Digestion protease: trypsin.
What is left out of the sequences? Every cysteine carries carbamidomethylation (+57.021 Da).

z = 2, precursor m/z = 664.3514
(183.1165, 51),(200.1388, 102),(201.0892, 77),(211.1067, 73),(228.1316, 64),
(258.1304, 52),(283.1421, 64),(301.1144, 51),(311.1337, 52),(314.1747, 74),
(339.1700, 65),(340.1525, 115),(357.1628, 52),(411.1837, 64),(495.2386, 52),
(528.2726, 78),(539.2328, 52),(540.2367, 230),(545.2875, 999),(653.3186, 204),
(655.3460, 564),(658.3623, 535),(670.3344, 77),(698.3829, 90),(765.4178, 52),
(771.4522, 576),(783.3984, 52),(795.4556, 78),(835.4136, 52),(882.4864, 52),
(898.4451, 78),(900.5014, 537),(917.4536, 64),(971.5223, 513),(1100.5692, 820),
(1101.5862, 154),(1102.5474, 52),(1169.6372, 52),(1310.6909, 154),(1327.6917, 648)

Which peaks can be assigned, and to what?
[(545.2875, "y4"), (658.3623, "y5 +L"), (771.4522, "y6 +L"), (900.5014, "y7 +E"), (971.5223, "y8 +A"), (1100.5692, "y9 +E"), (228.1316, "b2 +QV"), (670.3344, "b6"), (882.4864, "y7-18"), (211.1067, "b2-17"), (339.1700, "b3-18"), (340.1525, "b3-17"), (411.1837, "b4-17"), (539.2328, "b5-18"), (540.2367, "b5-17"), (653.3186, "b6-17"), (765.4178, "b7-18"), (200.1388, "a2"), (655.3460, "precursor-18^2"), (1327.6917, "precursor")]

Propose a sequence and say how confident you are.
1) QVEAELLPCLR: very strong

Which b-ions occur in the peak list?
b2 and b6.

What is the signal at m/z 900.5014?
The peak at m/z 900.5014 comes from y7, that is, the last 7 residues (ELLPCLR), charge 1+.

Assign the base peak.
The ion at m/z 545.2875 is y4, corresponding to the last 4 residues (PCLR), charge 1+.

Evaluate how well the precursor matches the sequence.
Against the calculated m/z of 664.3556, the error is -6.3 ppm.